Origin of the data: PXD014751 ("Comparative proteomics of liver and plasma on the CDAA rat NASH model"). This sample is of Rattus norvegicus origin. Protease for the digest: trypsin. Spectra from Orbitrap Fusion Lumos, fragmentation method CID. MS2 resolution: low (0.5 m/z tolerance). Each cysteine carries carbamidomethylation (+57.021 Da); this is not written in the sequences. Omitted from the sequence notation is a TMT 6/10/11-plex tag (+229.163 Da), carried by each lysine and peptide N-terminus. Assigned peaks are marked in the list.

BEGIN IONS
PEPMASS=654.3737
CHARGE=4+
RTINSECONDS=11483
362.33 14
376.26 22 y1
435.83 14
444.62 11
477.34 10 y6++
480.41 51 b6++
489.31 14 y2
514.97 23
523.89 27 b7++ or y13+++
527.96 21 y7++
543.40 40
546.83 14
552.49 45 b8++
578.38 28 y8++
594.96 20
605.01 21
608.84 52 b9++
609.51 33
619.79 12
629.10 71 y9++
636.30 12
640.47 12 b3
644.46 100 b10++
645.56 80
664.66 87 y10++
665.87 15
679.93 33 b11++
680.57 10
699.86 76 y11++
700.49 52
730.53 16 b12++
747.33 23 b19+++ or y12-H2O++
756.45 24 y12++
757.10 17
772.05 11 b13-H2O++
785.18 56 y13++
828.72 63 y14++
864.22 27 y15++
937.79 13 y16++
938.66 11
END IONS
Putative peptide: HCLTFASGLAATTTITHLLK - very strong
Calculated mass: 2613.4718 Da
Precursor mass error: -2.3 ppm
Explained intensity: 69%
Backbone bonds with an ion: 14 of 19
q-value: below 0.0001
Protein: Cystathionine gamma-lyase (Cth, A0A0G2K3C5)
Precursor neutral mass: 2613.466 Da
Residues the ladder does not order: H1-L3, I15-L18